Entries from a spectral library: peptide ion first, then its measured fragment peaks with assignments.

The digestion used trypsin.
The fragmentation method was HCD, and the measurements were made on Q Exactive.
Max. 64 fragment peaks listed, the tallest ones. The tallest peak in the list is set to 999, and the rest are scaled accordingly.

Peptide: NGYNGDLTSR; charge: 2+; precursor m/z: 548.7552
mz 120.081 | y 77
mz 127.050 | y 127
mz 129.103 | y 263
mz 130.065 | y 55
mz 130.087 | y 109
mz 133.061 | y 68
mz 136.076 | y 999 | ion imm. Y
mz 144.077 | y 202 | ion a2+
mz 147.113 | y 102
mz 149.045 | y 48
mz 155.045 | y 46 | ion b2-NH3+
mz 157.108 | y 33 | ion y1-H2O+
mz 158.093 | y 87 | ion y1-NH3+
mz 159.091 | y 35
mz 167.056 | y 53
mz 172.072 | y 385 | ion b2+
mz 173.129 | y 155
mz 175.119 | y 416 | ion y1+
mz 175.133 | y 47
mz 187.108 | y 35
mz 193.098 | y 132
mz 201.124 | y 53
mz 205.155 | y 32
mz 209.100 | y 34
mz 221.087 | y 76
mz 225.043 | y 89
mz 226.121 | y 37
mz 231.077 | y 56
mz 232.141 | y 35
mz 239.096 | y 160
mz 245.125 | y 33 | ion y2-NH3+
mz 249.160 | y 64
mz 261.127 | y 42
mz 262.152 | y 113 | ion y2+
mz 273.088 | y 72
mz 276.098 | y 126
mz 276.166 | y 45
mz 287.098 | y 44 | ion internal NGD
mz 290.113 | y 175
mz 292.164 | y 34
mz 295.103 | y 40
mz 299.063 | y 73
mz 300.098 | y 41
mz 301.083 | y 43
mz 317.126 | y 52 | ion b3-H2O+
mz 318.110 | y 89 | ion b3-NH3+
mz 335.136 | y 175 | ion b3+
mz 346.173 | y 42 | ion y3-NH3+
mz 363.200 | y 211 | ion y3+
mz 476.284 | y 480 | ion y4+
mz 504.251 | y 43
mz 520.236 | y 57
mz 526.265 | y 51
mz 591.311 | y 134 | ion y5+
mz 612.449 | y 33
mz 648.332 | y 456 | ion y6+
mz 745.350 | y 195 | ion y7-NH3+
mz 762.376 | y 593 | ion y7+
mz 831.402 | y 34
mz 836.404 | y 44
mz 870.466 | y 35
mz 925.440 | y 106 | ion y8+
mz 982.464 | y 79 | ion y9+
mz 992.440 | y 215
Confidence: 0.99

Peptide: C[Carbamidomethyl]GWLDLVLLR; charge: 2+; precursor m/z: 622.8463
mz 120.081 | y 633
mz 126.091 | y 239
mz 127.050 | y 243
mz 129.102 | y 242
mz 130.065 | y 205
mz 130.086 | y 118
mz 132.081 | y 112
mz 133.043 | y 122 | ion a1+
mz 136.076 | y 156
mz 145.043 | y 72
mz 147.113 | y 217
mz 158.093 | y 97 | ion y1-NH3+
mz 159.092 | y 999 | ion imm. W
mz 167.055 | y 97
mz 173.037 | y 104
mz 173.056 | y 150
mz 175.119 | y 425 | ion y1+
mz 190.064 | y 125 | ion a2+
mz 197.129 | y 111
mz 199.181 | y 86
mz 200.049 | y 102 | ion b2-H2O+
mz 201.125 | y 79 | ion internal LD-CO
mz 209.103 | y 86
mz 213.158 | y 89 | ion internal LV
mz 218.060 | y 505 | ion b2+
mz 220.178 | y 213
mz 221.084 | y 251
mz 225.043 | y 371
mz 229.119 | y 103 | ion internal LD
mz 239.095 | y 442
mz 244.108 | y 90 | ion internal GW
mz 248.270 | y 77
mz 255.148 | y 107
mz 267.135 | y 105
mz 288.203 | y 132 | ion y2+
mz 295.103 | y 106
mz 315.182 | y 158
mz 358.131 | y 103
mz 359.120 | y 81
mz 369.125 | y 123
mz 376.145 | y 201 | ion a3+
mz 384.261 | y 146 | ion y3-NH3+
mz 401.289 | y 191 | ion y3+
mz 404.138 | y 692 | ion b3+
mz 441.273 | y 116 | ion internal LDLV
mz 462.269 | y 85
mz 470.465 | y 110
mz 500.354 | y 242 | ion y4+
mz 517.227 | y 104 | ion b4+
mz 613.440 | y 554 | ion y5+
mz 728.469 | y 771 | ion y6+
mz 796.213 | y 84
mz 841.554 | y 747 | ion y7+
mz 1027.631 | y 224 | ion y8+
mz 1071.598 | y 95
mz 1084.650 | y 167 | ion y9+
mz 1085.667 | y 127
Confidence: 0.99